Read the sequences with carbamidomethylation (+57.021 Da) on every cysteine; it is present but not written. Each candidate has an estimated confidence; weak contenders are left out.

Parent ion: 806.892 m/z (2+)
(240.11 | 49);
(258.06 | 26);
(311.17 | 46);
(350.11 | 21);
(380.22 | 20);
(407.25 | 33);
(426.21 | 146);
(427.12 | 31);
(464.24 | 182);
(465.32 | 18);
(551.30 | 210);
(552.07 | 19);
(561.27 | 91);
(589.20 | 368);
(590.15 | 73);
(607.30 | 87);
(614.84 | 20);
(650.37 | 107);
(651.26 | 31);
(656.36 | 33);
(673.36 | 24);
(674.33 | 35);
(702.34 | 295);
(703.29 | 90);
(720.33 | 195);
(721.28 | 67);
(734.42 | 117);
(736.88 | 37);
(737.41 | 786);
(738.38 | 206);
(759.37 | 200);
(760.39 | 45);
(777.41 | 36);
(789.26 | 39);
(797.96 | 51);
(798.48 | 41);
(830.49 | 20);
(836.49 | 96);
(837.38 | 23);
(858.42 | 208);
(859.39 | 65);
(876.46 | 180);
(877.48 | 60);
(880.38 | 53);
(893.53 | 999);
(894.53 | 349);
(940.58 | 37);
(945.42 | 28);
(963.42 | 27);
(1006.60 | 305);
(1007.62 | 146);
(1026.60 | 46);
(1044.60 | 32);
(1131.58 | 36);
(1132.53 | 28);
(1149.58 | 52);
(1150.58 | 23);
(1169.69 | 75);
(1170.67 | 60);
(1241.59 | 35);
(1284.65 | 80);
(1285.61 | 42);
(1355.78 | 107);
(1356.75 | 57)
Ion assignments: 407.25 (y3 +PYK); 464.24 (y4 +G); 551.30 (y5 +S); 650.37 (y6 +V); 737.41 (y7 +S); 836.49 (y8 +V); 893.53 (y9 +G); 1006.60 (y10 +I); 1169.69 (y11 +Y); 1284.65 (y12 +D); 1355.78 (y13 +A); 258.06 (b2 +EQ); 607.30 (b5 +ADY); 720.33 (b6 +I); 777.41 (b7 +G); 876.46 (b8 +V); 963.42 (b9 +S); 1149.58 (b11 +VS); 240.11 (b2-H2O); 311.17 (b3-H2O); 426.21 (b4-H2O); 589.20 (b5-H2O); 702.34 (b6-H2O); 759.37 (b7-H2O); 858.42 (b8-H2O); 945.42 (b9-H2O); 1044.60 (b10-H2O); 1131.58 (b11-H2O); 797.96 (prec-H2O++); 465.32 (y4 isotope); 651.26 (y6 isotope); 721.28 (b6 isotope); 738.38 (y7 isotope); 837.38 (y8 isotope); 877.48 (b8 isotope); 894.53 (y9 isotope); 1007.62 (y10 isotope); 1150.58 (b11 isotope); 1170.67 (y11 isotope); 1356.75 (y13 isotope)
Candidates, best first:
1. EQADYIGVSVSGPYK (99%)
Modified residues: none | Calculated mass: 1611.7781 Da | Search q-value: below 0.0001 | Species: Prymnesium parvum

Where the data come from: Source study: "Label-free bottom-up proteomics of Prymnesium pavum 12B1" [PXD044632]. The analysed material came from Prymnesium parvum. Sample conditions: strain: 12B1; material: lyophilized cell pellet; extract: tryptic peptides (urea/SDS lysate). Proteins were subjected to digestion with trypsin. Precursors were fragmented using CID; instrument: Orbitrap Fusion. MS2 resolution: low (0.5 m/z tolerance).